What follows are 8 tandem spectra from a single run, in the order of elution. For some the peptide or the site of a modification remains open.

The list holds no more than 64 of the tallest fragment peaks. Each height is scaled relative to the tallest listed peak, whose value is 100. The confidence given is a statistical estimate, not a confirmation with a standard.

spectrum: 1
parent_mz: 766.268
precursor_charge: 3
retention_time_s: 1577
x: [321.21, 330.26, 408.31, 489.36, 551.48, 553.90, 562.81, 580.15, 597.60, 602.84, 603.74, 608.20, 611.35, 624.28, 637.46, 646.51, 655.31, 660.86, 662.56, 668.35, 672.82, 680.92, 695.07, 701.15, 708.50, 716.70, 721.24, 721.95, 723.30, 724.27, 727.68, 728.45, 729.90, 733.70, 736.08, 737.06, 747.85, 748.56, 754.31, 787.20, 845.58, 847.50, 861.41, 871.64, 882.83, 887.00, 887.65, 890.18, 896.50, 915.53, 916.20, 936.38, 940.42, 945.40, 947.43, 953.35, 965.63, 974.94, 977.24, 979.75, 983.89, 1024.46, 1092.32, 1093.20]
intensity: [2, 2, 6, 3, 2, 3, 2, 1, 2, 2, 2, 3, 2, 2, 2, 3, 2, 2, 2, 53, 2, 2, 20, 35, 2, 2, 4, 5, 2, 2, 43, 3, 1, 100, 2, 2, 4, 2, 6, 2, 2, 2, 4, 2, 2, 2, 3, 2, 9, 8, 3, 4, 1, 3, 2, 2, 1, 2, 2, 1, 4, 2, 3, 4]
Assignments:
- 321.21: y3
- 408.31: y4
- 608.20: y6
- 723.30: y7
- 977.24: y9
- 553.90: y10²⁺
- 637.46: y11²⁺
- 1092.32: y19²⁺
- 660.86: b11²⁺
- 945.40: b16²⁺
- 695.07: b12-H2O²⁺
- 896.50: b16-H3PO4²⁺
- 733.70: precursor-H3PO4³⁺
Candidates:
  LRT[Phospho]DNASDAS[Phospho]ESS[Phospho]DAESSSK (confidence 25%)
  LRT[Phospho]DNASDAS[Phospho]ES[Phospho]SDAESSSK (confidence 20%)
  LRTDNAS[Phospho]DAS[Phospho]ESS[Phospho]DAESSSK (confidence 20%)
  LRTDNAS[Phospho]DAS[Phospho]ES[Phospho]SDAESSSK (confidence 15%)

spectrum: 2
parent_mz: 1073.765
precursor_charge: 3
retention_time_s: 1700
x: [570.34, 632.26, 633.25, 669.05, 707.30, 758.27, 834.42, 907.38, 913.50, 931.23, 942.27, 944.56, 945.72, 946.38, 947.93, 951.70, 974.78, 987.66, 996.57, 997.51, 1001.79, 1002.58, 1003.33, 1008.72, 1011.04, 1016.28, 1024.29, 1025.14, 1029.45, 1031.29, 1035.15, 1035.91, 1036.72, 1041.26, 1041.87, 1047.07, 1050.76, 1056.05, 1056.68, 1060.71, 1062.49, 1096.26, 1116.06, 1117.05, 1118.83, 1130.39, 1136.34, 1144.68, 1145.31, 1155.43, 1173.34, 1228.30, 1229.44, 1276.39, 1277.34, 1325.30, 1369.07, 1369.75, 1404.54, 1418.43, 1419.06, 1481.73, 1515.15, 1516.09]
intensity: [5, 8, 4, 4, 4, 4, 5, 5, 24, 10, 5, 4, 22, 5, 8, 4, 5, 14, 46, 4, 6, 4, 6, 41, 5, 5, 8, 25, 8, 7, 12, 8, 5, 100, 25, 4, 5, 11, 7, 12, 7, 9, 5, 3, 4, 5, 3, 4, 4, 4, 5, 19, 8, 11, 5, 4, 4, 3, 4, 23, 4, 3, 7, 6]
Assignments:
- 570.34: y5
- 834.42: y7
- 931.23: y8
- 1481.73: y13
- 996.57: y18²⁺
- 1060.71: y19²⁺
- 1418.43: y25²⁺
- 945.72: y25³⁺
- 707.30: b6
- 1228.30: b10
- 1025.14: b27³⁺
- 987.66: y18-H2O²⁺
- 1130.39: b10-H3PO4
- 1404.54: b12-H2O
- 1056.05: b19-H2O²⁺
- 1096.26: b20-H3PO4²⁺
- 1144.68: b21-H3PO4²⁺
- 1276.39: b23-H3PO4²⁺
- 947.93: y17²⁺ or b17-H2O²⁺
- 1041.26: precursor-H3PO4³⁺
- 1229.44: b10 M+1
Candidates:
  GC[Carbamidomethyl]S[Phospho]PPKS[Phospho]PEKPPQSTSSESC[Carbamidomethyl]PPS[Phospho]PQPTK (confidence 75%)

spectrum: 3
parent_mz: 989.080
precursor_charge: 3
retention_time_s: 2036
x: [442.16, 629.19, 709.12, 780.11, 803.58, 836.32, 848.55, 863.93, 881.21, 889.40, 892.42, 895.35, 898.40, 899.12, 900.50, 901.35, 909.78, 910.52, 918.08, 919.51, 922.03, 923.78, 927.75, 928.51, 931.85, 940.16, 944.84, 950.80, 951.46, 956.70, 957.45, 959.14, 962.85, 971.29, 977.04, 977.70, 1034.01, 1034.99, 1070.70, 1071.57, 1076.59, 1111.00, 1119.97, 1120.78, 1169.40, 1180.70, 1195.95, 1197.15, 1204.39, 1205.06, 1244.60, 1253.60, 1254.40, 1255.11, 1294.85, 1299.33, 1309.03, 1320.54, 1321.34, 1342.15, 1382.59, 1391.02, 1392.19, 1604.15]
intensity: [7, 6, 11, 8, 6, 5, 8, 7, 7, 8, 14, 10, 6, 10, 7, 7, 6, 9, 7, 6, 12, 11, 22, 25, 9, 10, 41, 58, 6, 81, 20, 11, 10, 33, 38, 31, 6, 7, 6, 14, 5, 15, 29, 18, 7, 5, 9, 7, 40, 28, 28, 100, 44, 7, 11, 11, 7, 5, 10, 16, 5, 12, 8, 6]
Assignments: -
Candidates: unassigned

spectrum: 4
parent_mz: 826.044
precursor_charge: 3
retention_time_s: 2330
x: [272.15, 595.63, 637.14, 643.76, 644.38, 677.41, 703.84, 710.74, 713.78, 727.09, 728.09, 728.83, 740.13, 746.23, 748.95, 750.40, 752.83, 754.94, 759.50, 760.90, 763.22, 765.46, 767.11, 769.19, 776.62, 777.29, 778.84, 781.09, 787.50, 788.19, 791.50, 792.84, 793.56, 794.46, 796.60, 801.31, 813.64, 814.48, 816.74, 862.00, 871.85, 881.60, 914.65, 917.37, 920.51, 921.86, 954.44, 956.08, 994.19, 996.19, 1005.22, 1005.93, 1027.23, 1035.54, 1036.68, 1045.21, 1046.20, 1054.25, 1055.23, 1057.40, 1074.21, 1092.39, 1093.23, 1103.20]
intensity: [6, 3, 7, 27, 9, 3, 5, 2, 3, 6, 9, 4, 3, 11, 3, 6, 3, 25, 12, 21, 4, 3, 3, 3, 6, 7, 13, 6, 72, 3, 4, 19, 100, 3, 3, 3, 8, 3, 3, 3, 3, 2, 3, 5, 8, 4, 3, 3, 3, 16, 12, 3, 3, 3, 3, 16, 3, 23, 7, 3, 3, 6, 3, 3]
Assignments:
- 272.15: y2
- 637.14: y5
- 750.40: y6
- 759.50: y19³⁺
- 881.60: y8-H3PO4
- 728.83: y13-H3PO4²⁺
- 1054.25: b19-H3PO4²⁺
- 643.76: y11²⁺ or b12-H3PO4²⁺
- 793.56: precursor-H3PO4³⁺
Candidates:
  TVS[Phospho]PAKEETS[Phospho]PPLTKLPST[Phospho]PR (confidence 60%)
  T[Phospho]VSPAKEETS[Phospho]PPLTKLPST[Phospho]PR (confidence 15%)
  TVS[Phospho]PAKEETS[Phospho]PPLTKLPS[Phospho]TPR (confidence 15%)

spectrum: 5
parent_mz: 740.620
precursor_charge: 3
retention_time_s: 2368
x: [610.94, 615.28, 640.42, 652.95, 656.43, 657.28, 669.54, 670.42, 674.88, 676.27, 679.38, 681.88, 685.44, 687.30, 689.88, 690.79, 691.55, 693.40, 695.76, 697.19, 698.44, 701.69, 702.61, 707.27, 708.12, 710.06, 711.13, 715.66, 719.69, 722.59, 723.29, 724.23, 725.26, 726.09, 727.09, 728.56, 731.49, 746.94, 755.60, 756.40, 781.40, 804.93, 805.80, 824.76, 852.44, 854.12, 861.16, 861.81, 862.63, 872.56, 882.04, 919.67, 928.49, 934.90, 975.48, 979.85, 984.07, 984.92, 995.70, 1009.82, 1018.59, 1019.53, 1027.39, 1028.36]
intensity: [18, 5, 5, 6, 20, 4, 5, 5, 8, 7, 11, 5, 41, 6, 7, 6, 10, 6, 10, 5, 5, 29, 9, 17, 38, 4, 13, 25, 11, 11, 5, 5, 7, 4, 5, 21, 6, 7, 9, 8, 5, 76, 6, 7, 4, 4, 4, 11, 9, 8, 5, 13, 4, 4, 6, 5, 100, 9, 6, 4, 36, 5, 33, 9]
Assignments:
- 781.40: y7
- 610.94: b11²⁺
- 719.69: b13²⁺
- 804.93: b15²⁺
- 861.81: b16²⁺
- 919.67: b17²⁺
- 984.07: b18²⁺
- 656.43: b18³⁺
- 1027.39: b19²⁺
- 685.44: b19³⁺
- 725.26: b7-H3PO4
- 934.90: b18-H3PO4²⁺
- 1018.59: b19-H2O²⁺
- 708.12: precursor-H3PO4³⁺
Candidates:
  GS[Phospho]SRSST[Phospho]PKGDMSAVNDESF via the M+1 peak (confidence 10%)
  GSS[Phospho]RSST[Phospho]PKGDMSAVNDESF via the M+1 peak (confidence 10%)
  GSSRSS[Phospho]T[Phospho]PKGDMSAVNDESF via the M+1 peak (confidence 10%)
  GSSRS[Phospho]ST[Phospho]PKGDMSAVNDESF via the M+1 peak (confidence 10%)

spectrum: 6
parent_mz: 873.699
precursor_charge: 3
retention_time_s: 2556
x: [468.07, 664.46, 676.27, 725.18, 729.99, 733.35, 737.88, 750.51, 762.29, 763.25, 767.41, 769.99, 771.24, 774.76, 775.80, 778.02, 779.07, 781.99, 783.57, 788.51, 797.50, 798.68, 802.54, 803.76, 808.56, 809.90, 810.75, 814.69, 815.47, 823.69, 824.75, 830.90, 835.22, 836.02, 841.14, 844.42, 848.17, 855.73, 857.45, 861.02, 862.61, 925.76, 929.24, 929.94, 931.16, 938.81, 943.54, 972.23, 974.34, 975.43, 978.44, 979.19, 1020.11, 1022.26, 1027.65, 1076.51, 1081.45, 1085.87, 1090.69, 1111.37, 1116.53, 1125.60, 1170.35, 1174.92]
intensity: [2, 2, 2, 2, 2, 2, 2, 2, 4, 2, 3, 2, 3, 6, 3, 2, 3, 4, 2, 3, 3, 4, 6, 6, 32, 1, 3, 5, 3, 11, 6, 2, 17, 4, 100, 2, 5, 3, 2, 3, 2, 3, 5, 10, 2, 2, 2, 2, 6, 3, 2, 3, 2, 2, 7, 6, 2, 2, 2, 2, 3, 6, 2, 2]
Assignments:
- 762.29: y6
- 974.34: y8
- 1027.65: y18²⁺
- 848.17: b8
- 823.69: b15²⁺
- 676.27: b13-H3PO4²⁺
- 1125.60: b21-H3PO4²⁺
- 841.14: precursor-H3PO4³⁺
- 763.25: y6 M+1
Candidates:
  LPGMS[Phospho]PANPSLHS[Phospho]PVPDVSHS[Phospho]PR (confidence 75%)
  LPGMS[Phospho]PANPSLHS[Phospho]PVPDVS[Phospho]HSPR (confidence 10%)
  LPGMS[Phospho]PANPS[Phospho]LHSPVPDVSHS[Phospho]PR (confidence 10%)

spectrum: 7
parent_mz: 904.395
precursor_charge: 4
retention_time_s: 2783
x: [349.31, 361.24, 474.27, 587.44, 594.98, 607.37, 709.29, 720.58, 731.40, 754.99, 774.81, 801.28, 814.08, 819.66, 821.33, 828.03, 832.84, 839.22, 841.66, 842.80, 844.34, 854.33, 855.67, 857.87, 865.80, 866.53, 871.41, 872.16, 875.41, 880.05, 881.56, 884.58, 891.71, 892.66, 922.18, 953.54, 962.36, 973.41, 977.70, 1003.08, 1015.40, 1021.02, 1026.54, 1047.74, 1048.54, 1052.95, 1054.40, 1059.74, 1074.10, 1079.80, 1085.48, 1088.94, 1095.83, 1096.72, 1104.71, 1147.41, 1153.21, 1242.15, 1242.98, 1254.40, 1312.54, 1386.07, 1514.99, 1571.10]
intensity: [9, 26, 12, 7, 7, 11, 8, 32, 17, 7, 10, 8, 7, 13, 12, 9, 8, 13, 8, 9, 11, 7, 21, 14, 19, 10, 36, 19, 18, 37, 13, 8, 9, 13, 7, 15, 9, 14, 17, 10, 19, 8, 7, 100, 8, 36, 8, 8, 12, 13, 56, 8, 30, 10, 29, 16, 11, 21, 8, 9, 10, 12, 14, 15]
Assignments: -
Candidates: unassigned

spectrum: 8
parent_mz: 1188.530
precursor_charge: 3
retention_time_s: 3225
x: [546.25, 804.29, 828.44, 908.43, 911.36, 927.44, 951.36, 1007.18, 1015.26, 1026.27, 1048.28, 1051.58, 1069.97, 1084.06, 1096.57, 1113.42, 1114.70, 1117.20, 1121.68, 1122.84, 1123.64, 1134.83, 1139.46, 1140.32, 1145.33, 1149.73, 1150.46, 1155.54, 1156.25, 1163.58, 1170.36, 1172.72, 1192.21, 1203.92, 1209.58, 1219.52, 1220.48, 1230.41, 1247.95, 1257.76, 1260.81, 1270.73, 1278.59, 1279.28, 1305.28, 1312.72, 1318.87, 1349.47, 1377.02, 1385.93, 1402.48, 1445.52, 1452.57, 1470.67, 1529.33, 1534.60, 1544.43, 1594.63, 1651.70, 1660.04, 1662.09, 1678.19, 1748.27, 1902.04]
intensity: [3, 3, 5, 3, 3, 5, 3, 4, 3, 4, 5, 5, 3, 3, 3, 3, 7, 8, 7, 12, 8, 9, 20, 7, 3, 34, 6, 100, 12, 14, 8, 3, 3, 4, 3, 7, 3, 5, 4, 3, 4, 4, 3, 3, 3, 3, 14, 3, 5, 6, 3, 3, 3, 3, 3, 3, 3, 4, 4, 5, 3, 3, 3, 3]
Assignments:
- 908.43: y8
- 1219.52: y11
- 1048.28: b9
- 1544.43: b14
- 951.36: b17²⁺
- 1278.59: b23²⁺
- 1121.68: y11-H3PO4
- 1163.58: b21-H2O²⁺
- 1279.28: b24-H3PO4²⁺
- 1318.87: b24-H2O²⁺
- 1155.54: precursor-H3PO4³⁺
- 1220.48: y11 M+1
Candidates:
  LMKDEAC[Carbamidomethyl]SLSGANS[Phospho]ELDNQSLPDVDVS[Phospho]PGLLK via the M+1 peak (confidence 40%)
  LMKDEAC[Carbamidomethyl]SLS[Phospho]GANSELDNQSLPDVDVS[Phospho]PGLLK via the M+1 peak (confidence 15%)
  LMKDEAC[Carbamidomethyl]SLSGANSELDNQS[Phospho]LPDVDVS[Phospho]PGLLK via the M+1 peak (confidence 15%)
  LMKDEAC[Carbamidomethyl]S[Phospho]LSGANSELDNQSLPDVDVS[Phospho]PGLLK via the M+1 peak (confidence 10%)

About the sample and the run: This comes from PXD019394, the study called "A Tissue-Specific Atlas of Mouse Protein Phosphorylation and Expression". Organism: Mus musculus. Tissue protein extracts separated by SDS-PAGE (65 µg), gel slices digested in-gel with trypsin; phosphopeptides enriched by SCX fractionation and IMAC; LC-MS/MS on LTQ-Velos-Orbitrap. Recorded for this sample: run type: fraction series; material: testis; extract: phosphopeptides, SCX-IMAC enrichment; fraction: 5. For digestion, trypsin was used. Precursors were fragmented using CID. Fragment m/z values are accurate only to about 0.5.